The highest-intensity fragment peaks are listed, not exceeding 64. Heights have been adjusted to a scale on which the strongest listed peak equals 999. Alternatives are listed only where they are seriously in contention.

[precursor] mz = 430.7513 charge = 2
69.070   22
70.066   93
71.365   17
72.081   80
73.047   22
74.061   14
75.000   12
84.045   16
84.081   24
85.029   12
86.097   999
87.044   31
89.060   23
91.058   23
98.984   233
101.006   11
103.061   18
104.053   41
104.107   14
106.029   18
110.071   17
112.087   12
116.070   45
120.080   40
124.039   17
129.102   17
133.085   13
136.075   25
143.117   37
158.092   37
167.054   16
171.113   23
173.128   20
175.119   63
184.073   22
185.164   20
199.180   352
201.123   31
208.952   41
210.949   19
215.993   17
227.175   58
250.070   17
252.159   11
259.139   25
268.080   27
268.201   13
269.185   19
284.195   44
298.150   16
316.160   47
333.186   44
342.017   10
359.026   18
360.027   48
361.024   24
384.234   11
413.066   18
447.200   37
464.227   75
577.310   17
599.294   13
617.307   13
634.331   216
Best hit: LIGLMGTR (0.98)
Molecular formula: C37H69N11O10S
Monoisotopic mass: 859.4950 Da
Explained intensity: 63%
Bond coverage: 5 of 7
Neutral mass: 859.488 Da
Fragment assignments: 175.12 is y1, 333.19 is y3, 464.23 is y4, 577.31 is y5, 634.33 is y6, 227.18 is b2, 284.20 is b3, 158.09 is y1-17, 259.14 is y2-17, 316.16 is y3-17, 447.20 is y4-17, 617.31 is y6-17, 199.18 is a2, 143.12 is internal-IG-28, 171.11 is internal-IG, 74.06 is imm. T, 86.10 is imm. L/I, 104.05 is imm. M, 112.09 is imm. R-17

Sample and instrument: Organism of origin: Aspergillus niger. Colony section proteins digested with trypsin; peptides analysed by LC-MS/MS on a Q Exactive. Sample conditions: extract: tryptic peptides. The enzyme used for digestion was trypsin. Mass spectrometer used: Q Exactive.